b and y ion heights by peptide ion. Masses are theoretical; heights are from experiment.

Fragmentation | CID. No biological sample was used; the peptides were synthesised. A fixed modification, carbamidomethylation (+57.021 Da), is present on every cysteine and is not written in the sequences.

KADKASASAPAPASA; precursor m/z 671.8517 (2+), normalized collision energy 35
m/z 345.177; int 483; label y4
m/z 416.214; int 32; label y5
m/z 499.767; int 64; label b11²⁺
m/z 513.267; int 580; label y6
m/z 514.298; int 129; label b5
m/z 548.293; int 161; label b12²⁺
m/z 584.304; int 612; label y7
m/z 601.330; int 97; label b6
m/z 607.804; int 64; label y14²⁺
m/z 627.328; int 677; label b14²⁺
m/z 742.373; int 32; label y9
m/z 759.400; int 161; label b8
m/z 829.405; int 64; label y10
m/z 830.437; int 677; label b9
m/z 927.489; int 97; label b10
m/z 998.527; int 999; label b11
m/z 1143.564; int 129; label y13

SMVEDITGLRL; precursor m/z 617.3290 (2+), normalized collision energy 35
m/z 219.080; int 60; label b2
m/z 288.203; int 180; label y2
m/z 318.148; int 70; label b3
m/z 394.237; int 20; label y7²⁺
m/z 401.287; int 40; label y3
m/z 447.191; int 50; label b4
m/z 458.309; int 290; label y4
m/z 508.293; int 140; label y9²⁺
m/z 551.782; int 999; label b10²⁺
m/z 559.356; int 220; label y5
m/z 562.218; int 80; label b5
m/z 573.813; int 130; label y10²⁺
m/z 672.440; int 50; label y6
m/z 675.302; int 80; label b6
m/z 776.349; int 100; label b7
m/z 787.467; int 110; label y7
m/z 833.371; int 10; label b8
m/z 916.510; int 160; label y8
m/z 946.455; int 80; label b9
m/z 1015.578; int 120; label y9
m/z 1102.556; int 50; label b10

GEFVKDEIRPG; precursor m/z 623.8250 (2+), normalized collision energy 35
m/z 187.071; int 30; label b2
m/z 286.164; int 10; label y5²⁺
m/z 329.193; int 150; label y3
m/z 334.140; int 440; label b3
m/z 403.190; int 10; label b7²⁺
m/z 407.725; int 190; label y7²⁺
m/z 433.208; int 170; label b4
m/z 442.277; int 480; label y4
m/z 457.259; int 130; label y8²⁺
m/z 459.732; int 20; label b8²⁺
m/z 530.793; int 839; label y9²⁺
m/z 537.783; int 769; label b9²⁺
m/z 561.303; int 50; label b5
m/z 571.320; int 370; label y5
m/z 586.309; int 230; label b10²⁺
m/z 595.314; int 140; label y10²⁺
m/z 676.330; int 160; label b6
m/z 686.347; int 999; label y6
m/z 805.373; int 230; label b7
m/z 814.442; int 909; label y7
m/z 913.510; int 180; label y8
m/z 918.457; int 90; label b8
m/z 1060.579; int 40; label y9
m/z 1074.558; int 160; label b9

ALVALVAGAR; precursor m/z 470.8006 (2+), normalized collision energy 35
m/z 175.119; int 110; label y1
m/z 185.128; int 200; label b2
m/z 246.156; int 120; label y2
m/z 284.197; int 240; label b3
m/z 293.687; int 10; label y6²⁺
m/z 303.178; int 999; label y3
m/z 329.206; int 30; label y7²⁺
m/z 355.234; int 340; label b4
m/z 374.215; int 569; label y4
m/z 378.740; int 280; label y8²⁺
m/z 435.282; int 40; label y9²⁺
m/z 567.386; int 480; label b6
m/z 586.367; int 350; label y6
m/z 638.424; int 899; label b7
m/z 657.404; int 500; label y7
m/z 695.445; int 120; label b8
m/z 756.473; int 390; label y8
m/z 766.482; int 80; label b9

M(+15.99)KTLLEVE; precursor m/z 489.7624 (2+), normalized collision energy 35
m/z 148.060; int 280; label y1
m/z 247.129; int 579; label y2
m/z 276.138; int 110; label b2
m/z 366.702; int 110; label b6²⁺
m/z 376.171; int 160; label y3
m/z 377.185; int 50; label b3
m/z 416.236; int 999; label b7²⁺
m/z 602.340; int 30; label y5
m/z 603.353; int 350; label b5
m/z 703.387; int 90; label y6
m/z 732.396; int 969; label b6
m/z 831.464; int 959; label b7

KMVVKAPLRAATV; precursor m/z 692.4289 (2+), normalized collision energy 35
m/z 260.143; int 10; label b2
m/z 359.211; int 110; label b3
m/z 364.227; int 20; label y7²⁺
m/z 399.745; int 40; label y8²⁺
m/z 458.280; int 270; label b4
m/z 463.793; int 80; label y9²⁺
m/z 512.328; int 40; label b9²⁺
m/z 513.327; int 50; label y10²⁺
m/z 517.309; int 40; label y5
m/z 562.861; int 210; label y11²⁺
m/z 583.366; int 190; label b11²⁺
m/z 586.375; int 390; label b5
m/z 628.381; int 569; label y12²⁺
m/z 630.393; int 70; label y6
m/z 633.889; int 250; label b12²⁺
m/z 657.412; int 300; label b6
m/z 727.446; int 729; label y7
m/z 754.464; int 20; label b7
m/z 798.483; int 999; label y8
m/z 926.578; int 649; label y9
m/z 1025.647; int 300; label y10
m/z 1094.687; int 10; label b10
m/z 1124.715; int 120; label y11
m/z 1255.755; int 40; label y12

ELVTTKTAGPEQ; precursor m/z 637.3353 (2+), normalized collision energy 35
m/z 243.134; int 160; label b2
m/z 276.119; int 40; label y2
m/z 342.202; int 140; label b3
m/z 373.172; int 240; label y3
m/z 416.214; int 30; label y8²⁺
m/z 430.193; int 689; label y4
m/z 443.250; int 90; label b4
m/z 451.253; int 20; label b9²⁺
m/z 466.738; int 160; label y9²⁺
m/z 499.779; int 30; label b10²⁺
m/z 501.230; int 200; label y5
m/z 516.272; int 270; label y10²⁺
m/z 544.298; int 120; label b5
m/z 564.301; int 310; label b11²⁺
m/z 572.814; int 180; label y11²⁺
m/z 602.278; int 350; label y6
m/z 672.393; int 50; label b6
m/z 730.373; int 490; label y7
m/z 773.440; int 120; label b7
m/z 831.421; int 450; label y8
m/z 844.477; int 460; label b8
m/z 901.499; int 190; label b9
m/z 932.468; int 999; label y9
m/z 998.552; int 120; label b10
m/z 1031.537; int 350; label y10
m/z 1127.594; int 330; label b11
m/z 1144.621; int 20; label y11

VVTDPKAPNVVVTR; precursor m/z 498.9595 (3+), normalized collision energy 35
m/z 199.144; int 143; label b2
m/z 375.235; int 143; label y3
m/z 461.753; int 143; label b9²⁺
m/z 474.303; int 214; label y4
m/z 511.287; int 143; label b10²⁺
m/z 540.830; int 571; label y10²⁺
m/z 598.343; int 143; label y11²⁺
m/z 648.867; int 999; label y12²⁺

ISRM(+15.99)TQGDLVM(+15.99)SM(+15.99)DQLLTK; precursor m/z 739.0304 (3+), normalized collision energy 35
m/z 248.160; int 295; label y2
m/z 301.697; int 45; label y5²⁺
m/z 357.224; int 68; label b3
m/z 361.245; int 272; label y3
m/z 367.187; int 23; label b6²⁺
m/z 395.697; int 68; label b7²⁺
m/z 432.728; int 91; label y7²⁺
m/z 453.211; int 136; label b8²⁺
m/z 474.329; int 204; label y4
m/z 476.244; int 204; label y8²⁺
m/z 504.260; int 91; label b4
m/z 509.753; int 204; label b9²⁺
m/z 549.762; int 795; label y9²⁺
m/z 559.287; int 409; label b10²⁺
m/z 599.296; int 318; label y10²⁺
m/z 602.387; int 204; label y5
m/z 605.308; int 91; label b5
m/z 632.805; int 386; label b11²⁺
m/z 655.838; int 295; label y11²⁺
m/z 676.321; int 272; label b12²⁺
m/z 717.414; int 999; label y6
m/z 733.366; int 45; label b6
m/z 790.388; int 45; label b7
m/z 805.892; int 91; label y14²⁺
m/z 807.352; int 204; label b14²⁺
m/z 864.450; int 159; label y7
m/z 871.381; int 114; label b15²⁺
m/z 905.415; int 250; label b8
m/z 927.923; int 500; label b16²⁺
m/z 929.933; int 91; label y16²⁺
m/z 951.482; int 772; label y8
m/z 984.465; int 818; label b17²⁺
m/z 1007.984; int 136; label y17²⁺
m/z 1018.499; int 272; label b9
m/z 1034.989; int 318; label b18²⁺
m/z 1051.500; int 45; label y18²⁺
m/z 1098.517; int 772; label y9
m/z 1117.567; int 386; label b10
m/z 1197.585; int 91; label y10
m/z 1264.602; int 68; label b11
m/z 1310.669; int 23; label y11

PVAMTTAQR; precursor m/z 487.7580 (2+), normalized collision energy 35
m/z 197.128; int 200; label b2
m/z 268.166; int 160; label b3
m/z 303.178; int 30; label y2
m/z 374.215; int 60; label y3
m/z 399.206; int 90; label b4
m/z 439.232; int 30; label y8²⁺
m/z 475.262; int 120; label y4
m/z 500.254; int 20; label b5
m/z 576.310; int 290; label y5
m/z 601.301; int 10; label b6
m/z 707.350; int 240; label y6
m/z 778.388; int 999; label y7
m/z 800.397; int 10; label b8
m/z 877.456; int 60; label y8

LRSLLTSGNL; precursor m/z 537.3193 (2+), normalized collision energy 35
m/z 246.145; int 102; label y2
m/z 270.192; int 79; label b2
m/z 303.166; int 102; label y3
m/z 342.724; int 11; label b6²⁺
m/z 357.224; int 34; label b3
m/z 386.240; int 23; label b7²⁺
m/z 390.198; int 375; label y4
m/z 414.751; int 34; label b8²⁺
m/z 470.309; int 250; label b4
m/z 471.772; int 863; label b9²⁺
m/z 480.777; int 91; label y9²⁺
m/z 491.246; int 726; label y5
m/z 583.393; int 999; label b5
m/z 604.330; int 159; label y6
m/z 684.440; int 783; label b6
m/z 717.414; int 45; label y7
m/z 771.472; int 318; label b7
m/z 804.446; int 125; label y8
m/z 828.494; int 307; label b8
m/z 942.537; int 216; label b9
m/z 960.547; int 34; label y9

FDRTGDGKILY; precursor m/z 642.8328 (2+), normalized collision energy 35
m/z 263.103; int 10; label b2
m/z 295.165; int 90; label y2
m/z 408.249; int 20; label y3
m/z 419.204; int 30; label b3
m/z 439.212; int 100; label b8²⁺
m/z 495.754; int 629; label b9²⁺
m/z 511.785; int 190; label y9²⁺
m/z 520.251; int 30; label b4
m/z 536.344; int 20; label y4
m/z 552.296; int 999; label b10²⁺
m/z 569.299; int 30; label y10²⁺
m/z 577.273; int 40; label b5
m/z 593.366; int 120; label y5
m/z 692.300; int 270; label b6
m/z 749.321; int 50; label b7
m/z 866.462; int 10; label y8
m/z 877.416; int 230; label b8
m/z 990.500; int 200; label b9
m/z 1022.563; int 10; label y9

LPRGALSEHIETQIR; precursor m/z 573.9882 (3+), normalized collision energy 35
m/z 175.119; int 40; label y1
m/z 211.144; int 20; label b2
m/z 288.203; int 30; label y2
m/z 323.680; int 10; label y5²⁺
m/z 367.245; int 20; label b3
m/z 380.222; int 10; label y6²⁺
m/z 412.735; int 30; label b8²⁺
m/z 416.262; int 40; label y3
m/z 424.267; int 10; label b4
m/z 448.751; int 410; label y7²⁺
m/z 481.264; int 839; label b9²⁺
m/z 495.304; int 30; label b5
m/z 513.272; int 70; label y8²⁺
m/z 517.309; int 300; label y4
m/z 537.806; int 490; label b10²⁺
m/z 556.788; int 300; label y9²⁺
m/z 602.328; int 190; label b11²⁺
m/z 608.388; int 70; label b6
m/z 613.330; int 10; label y10²⁺
m/z 646.352; int 999; label y5
m/z 652.852; int 30; label b12²⁺
m/z 677.360; int 80; label y12²⁺
m/z 695.420; int 60; label b7
m/z 716.881; int 60; label b13²⁺
m/z 755.410; int 70; label y13²⁺
m/z 759.436; int 659; label y6
m/z 773.423; int 90; label b14²⁺
m/z 803.937; int 30; label y14²⁺
m/z 824.462; int 500; label b8
m/z 896.495; int 60; label y7
m/z 961.521; int 70; label b9